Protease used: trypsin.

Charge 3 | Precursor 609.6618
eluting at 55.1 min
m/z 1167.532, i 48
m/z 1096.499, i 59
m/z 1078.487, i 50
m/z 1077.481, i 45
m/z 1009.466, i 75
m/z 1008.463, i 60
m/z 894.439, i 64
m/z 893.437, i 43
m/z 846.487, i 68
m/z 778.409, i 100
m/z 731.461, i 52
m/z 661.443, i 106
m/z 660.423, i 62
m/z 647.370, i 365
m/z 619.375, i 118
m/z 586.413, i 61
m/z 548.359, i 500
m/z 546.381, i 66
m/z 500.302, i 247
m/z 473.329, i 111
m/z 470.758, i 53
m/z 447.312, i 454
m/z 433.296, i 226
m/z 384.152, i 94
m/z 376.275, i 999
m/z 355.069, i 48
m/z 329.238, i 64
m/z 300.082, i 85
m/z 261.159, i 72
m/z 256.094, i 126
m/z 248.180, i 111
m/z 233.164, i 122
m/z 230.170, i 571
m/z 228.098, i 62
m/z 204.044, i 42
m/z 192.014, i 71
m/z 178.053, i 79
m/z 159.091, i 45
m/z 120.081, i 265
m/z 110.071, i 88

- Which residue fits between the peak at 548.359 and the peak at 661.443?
  The match is leucine or isoleucine (L/I): gap 113.084, residue mass 113.084.

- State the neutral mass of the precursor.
  A neutral mass of 1825.964 Da follows from (m/z − 1.00728) × 3.

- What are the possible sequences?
  (+229.16)-VGNFMDDSAITAK(+229.16)
Chance of being right: 99%

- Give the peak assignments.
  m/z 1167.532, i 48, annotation unassigned
m/z 1096.499, i 59, annotation unassigned
m/z 1078.487, i 50, annotation b8-H2O iso1
m/z 1077.481, i 45, annotation b8-H2O
m/z 1009.466, i 75, annotation b7 iso1
m/z 1008.463, i 60, annotation b7
m/z 894.439, i 64, annotation unassigned
m/z 893.437, i 43, annotation b6
m/z 846.487, i 68, annotation unassigned
m/z 778.409, i 100, annotation b5
m/z 731.461, i 52, annotation unassigned
m/z 661.443, i 106, annotation y4
m/z 660.423, i 62, annotation unassigned
m/z 647.370, i 365, annotation b4
m/z 619.375, i 118, annotation a4
m/z 586.413, i 61, annotation unassigned
m/z 548.359, i 500, annotation y3
m/z 546.381, i 66, annotation unassigned
m/z 500.302, i 247, annotation b3
m/z 473.329, i 111, annotation unassigned
m/z 470.758, i 53, annotation unassigned
m/z 447.312, i 454, annotation y2
m/z 433.296, i 226, annotation unassigned
m/z 384.152, i 94, annotation unassigned
m/z 376.275, i 999, annotation y1
m/z 355.069, i 48, annotation unassigned
m/z 329.238, i 64, annotation b1
m/z 300.082, i 85, annotation unassigned
m/z 261.159, i 72, annotation unassigned
m/z 256.094, i 126, annotation unassigned
m/z 248.180, i 111, annotation unassigned
m/z 233.164, i 122, annotation unassigned
m/z 230.170, i 571, annotation whole tag
m/z 228.098, i 62, annotation unassigned
m/z 204.044, i 42, annotation unassigned
m/z 192.014, i 71, annotation unassigned
m/z 178.053, i 79, annotation unassigned
m/z 159.091, i 45, annotation unassigned
m/z 120.081, i 265, annotation immonium F
m/z 110.071, i 88, annotation unassigned

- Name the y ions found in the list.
  y1, y2, y3 and y4.

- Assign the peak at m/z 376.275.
  It is y1 at m/z 376.275: the last residue (K), charge 1+.

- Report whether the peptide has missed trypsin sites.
  The peptide contains none.